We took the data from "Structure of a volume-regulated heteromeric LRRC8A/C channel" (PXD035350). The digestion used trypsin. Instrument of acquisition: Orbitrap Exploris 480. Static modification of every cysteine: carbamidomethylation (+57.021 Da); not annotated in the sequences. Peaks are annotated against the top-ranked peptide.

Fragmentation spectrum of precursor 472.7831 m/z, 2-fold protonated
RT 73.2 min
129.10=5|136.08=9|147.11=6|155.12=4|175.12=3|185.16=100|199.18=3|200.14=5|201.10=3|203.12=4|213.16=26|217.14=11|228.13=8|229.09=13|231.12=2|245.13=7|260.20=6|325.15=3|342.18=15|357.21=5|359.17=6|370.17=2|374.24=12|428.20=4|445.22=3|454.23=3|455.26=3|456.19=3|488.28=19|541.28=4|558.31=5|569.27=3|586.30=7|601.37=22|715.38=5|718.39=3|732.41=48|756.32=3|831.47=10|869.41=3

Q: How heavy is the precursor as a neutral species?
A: 943.552 Da = 2 × (m/z − 1.00728).

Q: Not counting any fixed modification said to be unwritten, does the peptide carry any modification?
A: Negative.

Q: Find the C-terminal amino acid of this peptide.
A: K = lysine.

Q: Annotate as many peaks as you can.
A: 185.16 -> a_2, 732.41 -> y_6, 213.16 -> b_2, 601.37 -> y_5, 488.28 -> y_4, 342.18 -> LNN internal, 229.09 -> NN internal, 374.24 -> y_3, 217.14 -> ML-CO internal, 831.47 -> y_7, 228.13 -> LN internal, 245.13 -> ML internal, 359.17 -> MLN internal, 147.11 -> y_1, 260.20 -> y_2, 357.21 -> y_3-NH3, 200.14 -> LN-CO internal, 129.10 -> y_1-H2O, 715.38 -> y_6-NH3, 203.12 -> VM-CO internal, 201.10 -> NN-CO internal, 455.26 -> LNNL internal, 231.12 -> VM internal

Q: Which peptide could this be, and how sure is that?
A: LVMLNNLK - high, 99%